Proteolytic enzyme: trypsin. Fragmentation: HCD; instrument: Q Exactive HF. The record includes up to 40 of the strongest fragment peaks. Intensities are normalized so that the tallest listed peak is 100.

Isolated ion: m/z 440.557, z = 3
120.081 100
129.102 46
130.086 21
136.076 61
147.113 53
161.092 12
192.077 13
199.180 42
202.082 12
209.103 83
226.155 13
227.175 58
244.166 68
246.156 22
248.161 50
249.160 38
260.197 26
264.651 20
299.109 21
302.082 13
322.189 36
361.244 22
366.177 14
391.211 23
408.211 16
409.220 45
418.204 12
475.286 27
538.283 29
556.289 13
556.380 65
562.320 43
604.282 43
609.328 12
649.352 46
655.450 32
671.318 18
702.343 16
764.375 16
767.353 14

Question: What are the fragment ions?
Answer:
ion	m/z
imm(F)	120.081
y1-H2O	129.102
y1-NH3	130.086
y1	147.113
int(SN)	202.082
b2	209.103
y2	248.161
b3	322.189
y3	361.244
b4-H2O	391.211
b4	409.220
y4	475.286
b5-H2O	538.283
b5	556.289
y5	562.320
y6	649.352
b6	671.318
y7	764.375

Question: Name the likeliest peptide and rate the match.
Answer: AHISFDSSNLTK
Assignment confidence: high, 99%

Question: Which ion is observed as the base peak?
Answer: m/z 120.081: imm(F), the immonium ion of phenylalanine.

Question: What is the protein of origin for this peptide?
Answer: Glucose-6-phosphate isomerase (pgi, A0A3S6QQ96, Liquorilactobacillus hordei), residues 2 to 13.